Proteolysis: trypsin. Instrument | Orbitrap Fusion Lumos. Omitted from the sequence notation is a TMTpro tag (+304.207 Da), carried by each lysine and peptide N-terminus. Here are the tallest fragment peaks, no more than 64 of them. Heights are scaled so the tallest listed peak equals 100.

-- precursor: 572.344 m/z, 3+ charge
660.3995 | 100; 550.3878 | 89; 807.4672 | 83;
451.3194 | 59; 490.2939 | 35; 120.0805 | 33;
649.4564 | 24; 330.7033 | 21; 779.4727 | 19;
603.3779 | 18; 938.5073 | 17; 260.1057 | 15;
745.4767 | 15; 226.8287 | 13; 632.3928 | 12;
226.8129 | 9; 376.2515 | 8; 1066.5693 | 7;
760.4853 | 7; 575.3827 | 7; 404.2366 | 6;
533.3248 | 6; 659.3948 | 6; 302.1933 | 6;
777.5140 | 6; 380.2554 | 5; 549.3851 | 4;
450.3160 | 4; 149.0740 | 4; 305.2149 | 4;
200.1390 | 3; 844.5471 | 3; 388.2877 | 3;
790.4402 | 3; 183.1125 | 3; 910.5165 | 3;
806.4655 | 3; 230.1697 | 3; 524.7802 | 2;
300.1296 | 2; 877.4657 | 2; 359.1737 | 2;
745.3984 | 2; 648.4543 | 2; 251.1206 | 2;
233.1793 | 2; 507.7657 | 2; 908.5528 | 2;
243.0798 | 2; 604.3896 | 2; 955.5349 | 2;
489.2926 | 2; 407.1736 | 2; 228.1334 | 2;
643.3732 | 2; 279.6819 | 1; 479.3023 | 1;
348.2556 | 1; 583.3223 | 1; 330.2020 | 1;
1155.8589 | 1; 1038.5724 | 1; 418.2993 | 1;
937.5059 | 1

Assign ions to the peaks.
120.0805 imm(F), 200.1390 int(NI-CO), 228.1334 int(NI), 260.1057 int(MQ), 305.2149 intact tag, 348.2556 a1, 359.1737 int(MQV), 376.2515 b1, 407.1736 int(FMQ), 451.3194 y1, 490.2939 b2, 550.3878 y2, 575.3827 a3, 603.3779 b3, 643.3732 b4-NH3, 649.4564 y3, 660.3995 b4, 760.4853 y4-NH3, 777.5140 y4, 779.4727 a5, 790.4402 b5-NH3, 807.4672 b5, 908.5528 y5, 910.5165 a6, 938.5073 b6, 1038.5724 a7, 1066.5693 b7

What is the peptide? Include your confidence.
  ANIGFMQVVK (prob. 0.99)

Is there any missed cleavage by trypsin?
Zero missed sites.